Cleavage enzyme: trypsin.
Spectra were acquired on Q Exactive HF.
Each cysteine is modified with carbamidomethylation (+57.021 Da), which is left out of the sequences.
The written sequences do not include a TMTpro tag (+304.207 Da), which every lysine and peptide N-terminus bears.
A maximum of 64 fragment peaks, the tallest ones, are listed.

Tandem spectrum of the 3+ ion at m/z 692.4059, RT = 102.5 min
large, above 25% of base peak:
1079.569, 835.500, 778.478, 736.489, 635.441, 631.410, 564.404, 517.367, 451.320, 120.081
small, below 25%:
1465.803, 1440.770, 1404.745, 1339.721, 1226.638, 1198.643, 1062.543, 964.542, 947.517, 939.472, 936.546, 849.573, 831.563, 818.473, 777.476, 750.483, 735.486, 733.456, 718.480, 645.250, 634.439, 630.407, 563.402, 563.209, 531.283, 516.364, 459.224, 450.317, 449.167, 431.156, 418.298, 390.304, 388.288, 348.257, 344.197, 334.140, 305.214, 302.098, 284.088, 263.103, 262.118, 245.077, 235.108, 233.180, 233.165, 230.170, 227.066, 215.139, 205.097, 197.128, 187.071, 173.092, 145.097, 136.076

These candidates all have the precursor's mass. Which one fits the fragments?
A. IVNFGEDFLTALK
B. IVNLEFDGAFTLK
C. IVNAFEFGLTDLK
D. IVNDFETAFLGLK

A. Matches among the b and y ions: 15 for A, 5 for B, 5 for C and 5 for D.

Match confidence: very strong, 99%
Explained peaks:
- immonium F, 120.081
- int(TA-28), 145.097
- int(TA), 173.092
- int(GE), 187.071
- int(LT-18), 197.128
- int(FG), 205.097
- int(LT), 215.139
- int(ED-18), 227.066
- int(DF-28), 235.108
- int(ED), 245.077
- int(NF), 262.118
- int(DF), 263.103
- int(GED-18), 284.088
- int(GED), 302.098
- whole tag, 305.214
- int(FGE), 334.140
- a1, 390.304
- b1, 418.298
- int(FGED), 449.167
- y1, 451.320
- b2, 517.367
- y2, 564.404
- b3, 631.410
- y3, 635.441
- y4-18, 718.480
- y4, 736.489
- a4, 750.483
- b4, 778.478
- b5-17, 818.473
- y5-18, 831.563
- b5, 835.500
- y5, 849.573
- a6, 936.546
- b6-17, 947.517
- b6, 964.542
- b7-17, 1062.543
- b7, 1079.569
- a8, 1198.643
- b8, 1226.638
- b9, 1339.721
- b10, 1440.770